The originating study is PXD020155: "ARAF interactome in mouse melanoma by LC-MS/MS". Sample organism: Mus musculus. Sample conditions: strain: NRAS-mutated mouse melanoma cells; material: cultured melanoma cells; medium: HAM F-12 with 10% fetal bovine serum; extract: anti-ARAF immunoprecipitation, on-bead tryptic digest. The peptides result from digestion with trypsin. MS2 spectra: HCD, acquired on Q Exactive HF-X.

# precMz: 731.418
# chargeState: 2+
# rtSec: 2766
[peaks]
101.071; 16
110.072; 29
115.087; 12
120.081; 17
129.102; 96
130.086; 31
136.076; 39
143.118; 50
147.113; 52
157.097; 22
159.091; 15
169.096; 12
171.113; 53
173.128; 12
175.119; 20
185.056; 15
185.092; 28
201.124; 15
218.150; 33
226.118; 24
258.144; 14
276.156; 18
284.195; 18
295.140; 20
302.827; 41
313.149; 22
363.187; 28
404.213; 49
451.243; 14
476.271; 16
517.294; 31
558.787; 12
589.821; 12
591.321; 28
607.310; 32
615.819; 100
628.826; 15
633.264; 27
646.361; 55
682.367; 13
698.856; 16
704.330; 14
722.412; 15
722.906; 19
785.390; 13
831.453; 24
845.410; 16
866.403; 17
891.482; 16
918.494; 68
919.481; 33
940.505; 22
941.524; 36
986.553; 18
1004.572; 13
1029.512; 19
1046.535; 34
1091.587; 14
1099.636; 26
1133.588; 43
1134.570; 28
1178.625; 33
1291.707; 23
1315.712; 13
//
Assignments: 147.113 is y1 +K, 276.156 is y2 +E, 363.187 is y3 +S, 476.271 is y4 +L, 891.482 is y8, 1004.572 is y9 +L, 1091.587 is y10 +S, 1178.625 is y11 +S, 589.821 is y11(2+), 1291.707 is y12 +L, 646.361 is y12(2+), 171.113 is b2 +AV, 284.195 is b3 +L, 986.553 is b10, 1099.636 is b11 +L, 1315.712 is b13 +SE, 129.102 is y1-H2O, 130.086 is y1-NH3, 258.144 is y2-H2O, 143.118 is a2, 722.412 is precursor-H2O(2+), 722.906 is precursor-NH3(2+)
Hits:
1. AVLSSLSRTALSEK, probability 0.99
Modifications: none
Formula: C62H112N18O22
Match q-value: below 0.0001
Source protein: HECT domain E3 ubiquitin protein ligase 4 (Hectd4, E9Q2E4)
Location: 3783-3796
Measured neutral mass: 1460.821 Da
Residues the ladder does not order: A1-V2, S7-A10
Probably co-isolated: DDPSQSTNVLGEAK/2 at m/z 730.85, with 218.150 is y2, 404.213 is y4, 517.294 is y5, 831.453 is y8, 1046.535 is y10